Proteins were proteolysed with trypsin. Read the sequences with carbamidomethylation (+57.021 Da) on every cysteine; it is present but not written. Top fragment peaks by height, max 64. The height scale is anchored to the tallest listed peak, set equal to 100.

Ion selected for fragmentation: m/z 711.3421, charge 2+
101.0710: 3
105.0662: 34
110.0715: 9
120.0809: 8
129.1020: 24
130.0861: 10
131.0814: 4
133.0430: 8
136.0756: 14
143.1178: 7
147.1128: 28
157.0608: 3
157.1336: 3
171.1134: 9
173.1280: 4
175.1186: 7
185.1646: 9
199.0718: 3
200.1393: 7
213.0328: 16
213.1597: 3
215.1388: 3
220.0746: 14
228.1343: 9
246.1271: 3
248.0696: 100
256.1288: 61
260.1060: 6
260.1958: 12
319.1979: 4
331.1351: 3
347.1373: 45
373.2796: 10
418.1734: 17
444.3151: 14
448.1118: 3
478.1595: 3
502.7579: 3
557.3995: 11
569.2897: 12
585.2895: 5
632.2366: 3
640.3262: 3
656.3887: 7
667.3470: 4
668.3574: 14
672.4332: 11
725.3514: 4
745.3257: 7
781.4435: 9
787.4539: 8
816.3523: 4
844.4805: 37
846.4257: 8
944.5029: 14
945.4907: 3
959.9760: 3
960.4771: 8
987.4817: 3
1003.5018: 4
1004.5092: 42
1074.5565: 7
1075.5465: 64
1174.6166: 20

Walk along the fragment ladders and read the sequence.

Given a precursor m/z of 711.3421 and a charge of 2+, the neutral mass equals 1420.670 Da.

The y-ion series, read from the C-terminus, with a start of 19.018 (water plus a proton):
y1 147.1128: +128.0950 = K
y2 260.1958: +113.0830 = L/I
y3 373.2796: +113.0838 = L/I
y4 444.3151: +71.0355 = A
y5 557.3995: +113.0844 = L/I
y6 672.4332: +115.0337 = D
y7 787.4539: +115.0207 = a mass that would fit D
y8 844.4805: +57.0266 = G
y9 1004.5092: +160.0287 = C(+57.02)
y10 1075.5465: +71.0373 = A
y11 1174.6166: +99.0701 = V
Difference between MH+ and the last y ion: 247.06 = a gap that fits C(+57.02) + S (order open)

b series, read from the N-terminus, starting from a proton (1.007):
b2 248.0696: +247.0623 = a gap that fits C(+57.02) + S (order open)
b3 347.1373: +99.0677 = V
b4 418.1734: +71.0361 = A

Result: <gap 247.0623>VACG<gap 115.0207>DLALLK, incomplete where a mass is shown. L = Leu or Ile.

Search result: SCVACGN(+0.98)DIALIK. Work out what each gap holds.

247.0623: SC(+57.02), 247.063 by calculation
115.0207: N(+0.98), 115.027 by calculation
The whole peptide comes to 1420.669 Da, against 1420.670 measured.

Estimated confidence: 0.99
Peak annotations: 129.1020 y1-H2O, 130.0861 y1-NH3, 133.0430 imm(C(cam)), 143.1178 internal VA-CO, 147.1128 y1, 171.1134 internal VA, 220.0746 a2, 248.0696 b2, 260.1060 internal CV, 260.1958 y2, 347.1373 b3, 373.2796 y3, 418.1734 b4, 444.3151 y4, 448.1118 internal CGN(+0.98)D, 502.7579 y9(2+), 557.3995 y5, 672.4332 y6, 787.4539 y7, 844.4805 y8, 987.4817 y9-NH3, 1004.5092 y9, 1075.5465 y10, 1174.6166 y11